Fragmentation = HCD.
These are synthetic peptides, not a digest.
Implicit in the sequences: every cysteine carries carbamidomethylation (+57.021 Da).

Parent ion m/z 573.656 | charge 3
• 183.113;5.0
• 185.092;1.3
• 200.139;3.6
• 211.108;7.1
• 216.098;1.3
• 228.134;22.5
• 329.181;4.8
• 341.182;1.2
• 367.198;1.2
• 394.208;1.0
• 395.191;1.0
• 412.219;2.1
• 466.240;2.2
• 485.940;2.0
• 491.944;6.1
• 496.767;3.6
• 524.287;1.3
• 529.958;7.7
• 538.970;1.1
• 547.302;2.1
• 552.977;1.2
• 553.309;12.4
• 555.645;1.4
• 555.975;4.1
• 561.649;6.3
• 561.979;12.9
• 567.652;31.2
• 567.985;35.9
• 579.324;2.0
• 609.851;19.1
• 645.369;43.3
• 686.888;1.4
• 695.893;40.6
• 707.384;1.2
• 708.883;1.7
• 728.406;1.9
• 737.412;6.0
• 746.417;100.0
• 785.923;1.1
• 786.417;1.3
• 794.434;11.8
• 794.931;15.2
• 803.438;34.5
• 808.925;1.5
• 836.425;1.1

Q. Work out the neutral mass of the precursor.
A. Computed: 1717.946 Da. Method: (m/z − 1.00728) × 3.

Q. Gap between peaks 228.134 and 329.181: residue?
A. Taking the difference yields 101.047, in agreement with threonine (T), residue mass 101.048.

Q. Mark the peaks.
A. 466.240 y3+ +YQR | 579.324 y4+ +L | 707.384 y6+ +GA | 836.425 y7+ +E | 496.767 y8++ +R | 553.309 y9++ +L | 609.851 y10++ +I | 645.369 y11++ +A | 695.893 y12++ +T | 746.417 y13++ +T | 803.438 y14++ +N | 228.134 b2+ +LN | 329.181 b3+ +T | 686.888 y12-H2O++ | 737.412 y13-H2O++ | 794.434 y14-H2O++ | 794.931 y14-NH3++ | 211.108 b2-NH3+ | 412.219 b4-H2O+ | 200.139 a2+ | 567.652 p-H2O+++ | 567.985 p-NH3+++ | 216.098 int. NT

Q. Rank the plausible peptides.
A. {"LNTTAILREGALYQR": "secure, 99%"}